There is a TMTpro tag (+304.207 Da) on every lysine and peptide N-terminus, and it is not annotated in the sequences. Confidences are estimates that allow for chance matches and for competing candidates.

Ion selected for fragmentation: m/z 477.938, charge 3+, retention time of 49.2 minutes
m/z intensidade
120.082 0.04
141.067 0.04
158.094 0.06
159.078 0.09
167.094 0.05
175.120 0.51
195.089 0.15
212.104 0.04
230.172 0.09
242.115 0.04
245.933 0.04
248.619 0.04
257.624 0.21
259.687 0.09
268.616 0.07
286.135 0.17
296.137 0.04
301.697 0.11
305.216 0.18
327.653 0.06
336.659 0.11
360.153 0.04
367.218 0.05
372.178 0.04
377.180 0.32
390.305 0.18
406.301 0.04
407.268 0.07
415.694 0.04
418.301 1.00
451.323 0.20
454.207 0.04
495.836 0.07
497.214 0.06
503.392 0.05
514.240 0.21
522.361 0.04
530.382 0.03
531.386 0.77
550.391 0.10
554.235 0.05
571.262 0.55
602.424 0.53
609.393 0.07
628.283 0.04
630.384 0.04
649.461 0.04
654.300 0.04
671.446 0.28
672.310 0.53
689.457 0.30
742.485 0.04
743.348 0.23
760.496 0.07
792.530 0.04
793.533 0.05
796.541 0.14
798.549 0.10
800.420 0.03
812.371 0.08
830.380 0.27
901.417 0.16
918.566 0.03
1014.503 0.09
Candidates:
1) LLASATGHSDR (confidence 0.99)
Modified residues: only the fixed ones
Monoisotopic mass: 1430.7802 Da
Share of listed intensity explained: 82%
Bonds covered: 9 of 10
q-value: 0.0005
Protein's organism: Mus musculus
Interpreted peaks: 141.067 (int(AS-H2O)) | 158.094 (y(1)-NH3) | 159.078 (int(AS)) | 167.094 (int(GH-CO)) | 175.120 (y(1)) | 195.089 (int(GH)) | 248.619 (y(4)-H2O 2+) | 257.624 (y(4) 2+) | 286.135 (y(5) 2+) | 296.137 (int(TGH)) | 305.216 (intact tag) | 327.653 (y(6)-H2O 2+) | 336.659 (y(6) 2+) | 360.153 (y(3)-NH3) | 372.178 (y(7) 2+) | 377.180 (y(3)) | 390.305 (a(1)) | 415.694 (y(8) 2+) | 418.301 (b(1)) | 497.214 (y(4)-NH3) | 503.392 (a(2)) | 514.240 (y(4)) | 531.386 (b(2)) | 554.235 (y(5)-NH3) | 571.262 (y(5)) | 602.424 (b(3)) | 654.300 (y(6)-H2O) | 671.446 (b(4)-H2O) | 672.310 (y(6)) | 689.457 (b(4)) | 742.485 (b(5)-H2O) | 743.348 (y(7)) | 760.496 (b(5)) | 812.371 (y(8)-H2O) | 830.380 (y(8)) | 901.417 (y(9)) | 918.566 (b(7)) | 1014.503 (y(10))

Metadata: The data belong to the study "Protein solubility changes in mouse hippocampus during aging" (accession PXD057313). Sample: Mus musculus. Experimental condition: run type: fraction series; material: hippocampus; fraction: 6. The digest was prepared with trypsin. The measurements used Orbitrap Exploris 480 as the mass spectrometer and HCD for fragmentation.